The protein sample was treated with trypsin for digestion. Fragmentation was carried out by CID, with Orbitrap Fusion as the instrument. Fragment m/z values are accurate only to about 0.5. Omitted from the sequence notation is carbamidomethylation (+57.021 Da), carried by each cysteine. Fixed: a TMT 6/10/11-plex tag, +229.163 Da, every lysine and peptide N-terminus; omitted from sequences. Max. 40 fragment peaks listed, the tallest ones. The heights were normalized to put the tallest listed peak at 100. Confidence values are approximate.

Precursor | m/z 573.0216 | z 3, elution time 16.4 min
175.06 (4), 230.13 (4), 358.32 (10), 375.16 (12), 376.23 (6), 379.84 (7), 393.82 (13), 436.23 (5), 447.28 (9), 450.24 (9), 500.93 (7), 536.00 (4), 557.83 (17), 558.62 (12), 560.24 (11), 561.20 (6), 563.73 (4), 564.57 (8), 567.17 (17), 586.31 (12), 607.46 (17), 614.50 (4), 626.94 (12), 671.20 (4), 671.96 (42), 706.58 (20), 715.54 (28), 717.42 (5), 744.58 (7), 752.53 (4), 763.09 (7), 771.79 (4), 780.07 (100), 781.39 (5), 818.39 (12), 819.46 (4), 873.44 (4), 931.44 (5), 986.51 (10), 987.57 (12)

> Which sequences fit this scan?
KQAITNVESIR
How sure: 99%

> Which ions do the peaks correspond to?
175.06: y1
375.16: y3
717.42: y6
818.39: y7
931.44: y8
358.32: b2++
393.82: b3++
450.24: b4++
500.93: b5++
557.83: b6++
607.46: b7++
671.96: b8++
771.79: b10++
586.31: y5-NH3
706.58: b9-H2O++
763.09: b10-H2O++
715.54: b2 or b9++
567.17: precursor-H2O+++
819.46: y7 iso1

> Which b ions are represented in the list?
b2, b3, b4, b5, b6, b7, b8 and b10.